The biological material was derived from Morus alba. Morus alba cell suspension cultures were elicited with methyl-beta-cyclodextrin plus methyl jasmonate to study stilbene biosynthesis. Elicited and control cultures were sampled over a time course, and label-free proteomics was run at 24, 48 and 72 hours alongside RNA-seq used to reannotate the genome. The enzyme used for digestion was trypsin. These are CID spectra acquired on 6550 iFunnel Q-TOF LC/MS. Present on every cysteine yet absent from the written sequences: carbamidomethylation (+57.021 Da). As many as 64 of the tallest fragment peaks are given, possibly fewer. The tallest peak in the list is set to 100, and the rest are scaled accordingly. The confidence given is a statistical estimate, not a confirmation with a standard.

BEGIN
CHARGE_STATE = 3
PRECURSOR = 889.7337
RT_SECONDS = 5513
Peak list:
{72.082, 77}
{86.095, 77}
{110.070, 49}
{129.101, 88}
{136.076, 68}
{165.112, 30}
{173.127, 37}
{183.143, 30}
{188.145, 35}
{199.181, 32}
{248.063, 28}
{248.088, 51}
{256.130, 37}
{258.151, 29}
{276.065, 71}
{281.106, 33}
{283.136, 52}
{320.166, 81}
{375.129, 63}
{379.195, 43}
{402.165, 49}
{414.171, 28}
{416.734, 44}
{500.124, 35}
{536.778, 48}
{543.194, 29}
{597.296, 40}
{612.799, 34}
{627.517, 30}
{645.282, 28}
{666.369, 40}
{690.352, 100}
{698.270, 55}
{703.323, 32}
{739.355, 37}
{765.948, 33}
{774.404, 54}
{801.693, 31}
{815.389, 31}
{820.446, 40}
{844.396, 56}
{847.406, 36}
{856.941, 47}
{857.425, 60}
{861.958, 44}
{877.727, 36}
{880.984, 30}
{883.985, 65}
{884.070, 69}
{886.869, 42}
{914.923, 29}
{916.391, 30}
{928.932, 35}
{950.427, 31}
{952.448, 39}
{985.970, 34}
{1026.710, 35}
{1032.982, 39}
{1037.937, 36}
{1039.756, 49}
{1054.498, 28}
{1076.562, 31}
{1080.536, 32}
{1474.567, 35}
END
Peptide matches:
1) [+27.9949]-SCVWHAADFADGELKDELFCIR [unlikely]
2) S[+27.9949]CVWHAADFADGELKDELFCIR [unlikely]
Same sequence; the site is what is uncertain.
Precursor neutral mass: 2666.179 Da
Marked peaks for the first candidate: 72.082 = imm(V) | 86.095 = imm(L/I) | 110.070 = imm(H) | 276.065 = b2 | 375.129 = b3 | 690.352 = y11++ | 698.270 = b5 | 739.355 = y12-NH3++ | 952.448 = y7 | 1474.567 = b13